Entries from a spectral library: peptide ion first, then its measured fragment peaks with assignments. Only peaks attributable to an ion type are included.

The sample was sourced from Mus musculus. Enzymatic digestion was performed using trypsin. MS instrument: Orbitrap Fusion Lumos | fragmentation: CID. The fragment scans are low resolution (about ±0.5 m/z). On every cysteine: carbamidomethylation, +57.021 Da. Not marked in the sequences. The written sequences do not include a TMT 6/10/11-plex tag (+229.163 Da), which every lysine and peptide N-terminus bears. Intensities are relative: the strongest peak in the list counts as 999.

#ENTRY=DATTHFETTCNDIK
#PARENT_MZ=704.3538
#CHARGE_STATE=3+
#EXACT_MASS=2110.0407
|M/Z|relative abundance|Ion|
|:---|:---|:---|
|376.48|841|y1|
|377.56|220|y1 iso1|
|378.41|556|b5++|
|451.89|387|b6++|
|489.60|806|y2|
|490.72|324|y2 iso1|
|516.46|999|b7++|
|566.94|360|b8++|
|586.57|172|y3-H2O|
|604.55|478|y3|
|608.44|223|b9-H2O++|
|617.51|201|b9++|
|618.43|579|b4|
|619.54|133|b4 iso1|
|718.61|547|y4|
|719.61|259|y4 iso1|
|754.66|378|b11++|
|755.51|659|b5|
|756.52|257|b5 iso1|
|811.90|463|b12++|
|861.53|163|y5-NH3|
|868.81|663|b13++|
|878.53|693|y5|
|879.54|386|y5 iso1|
|902.57|130|b6|
|979.54|583|y6|
|980.59|283|y6 iso1|
|1031.59|161|b7|
|1032.61|127|b7 iso1|
|1080.63|442|y7|
|1081.61|317|y7 iso1|
|1209.65|221|y8|
|1210.63|174|y8 iso1|
Confidence in the match: 0.99

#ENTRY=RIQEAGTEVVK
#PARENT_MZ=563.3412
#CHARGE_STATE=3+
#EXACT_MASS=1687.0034
|M/Z|relative abundance|Ion|
|:---|:---|:---|
|376.25|814|y1|
|377.24|270|y1 iso1|
|378.76|133|b4++|
|475.37|990|y2|
|476.25|190|y2 iso1|
|493.51|512|b7++|
|531.36|999|y8++|
|557.50|862|parent-H2O+++|
|574.40|292|y3|
|607.49|621|b9++|
|657.03|283|b10++|
|703.41|211|y4|
Confidence in the match: 0.98

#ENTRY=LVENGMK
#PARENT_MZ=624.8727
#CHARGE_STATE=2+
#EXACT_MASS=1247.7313
|M/Z|relative abundance|Ion|
|:---|:---|:---|
|343.26|812|b1|
|376.27|391|y1|
|442.32|621|b2|
|571.41|606|b3|
|678.41|617|y4|
|807.47|759|y5|
|873.51|230|b6|
|906.53|999|y6|
|907.55|218|y6 iso1|
Confidence in the match: 0.99

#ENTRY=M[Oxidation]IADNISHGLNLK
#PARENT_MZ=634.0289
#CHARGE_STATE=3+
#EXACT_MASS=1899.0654
|M/Z|relative abundance|Ion|
|:---|:---|:---|
|376.26|130|y1|
|489.34|40|y2|
|603.44|116|y3|
|613.06|999|y9++|
|676.37|29|b4|
|716.50|41|y4|
|773.49|111|y5|
|903.49|32|b6|
|990.55|40|b7|
|991.53|25|b7 iso1|
Confidence in the match: 0.99

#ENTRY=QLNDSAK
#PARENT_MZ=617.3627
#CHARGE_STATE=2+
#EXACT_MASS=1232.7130
|M/Z|relative abundance|Ion|
|:---|:---|:---|
|330.24|79|a1|
|358.17|322|b1|
|376.24|185|y1|
|447.36|90|y2|
|471.33|172|b2|
|534.37|999|y3|
|535.36|116|y3 iso1|
|585.33|294|b3|
|608.71|445|parent-H2O++|
|609.35|97|parent-NH3++|
|649.36|110|y4|
|700.36|924|b4|
|701.32|156|b4 iso1|
|746.39|42|y5-NH3|
|763.40|234|y5|
|764.41|46|y5 iso1|
|787.47|65|b5|
|858.51|92|b6 or y6-H2O|
|876.53|432|y6|
|877.50|76|y6 iso1|
Confidence in the match: 0.99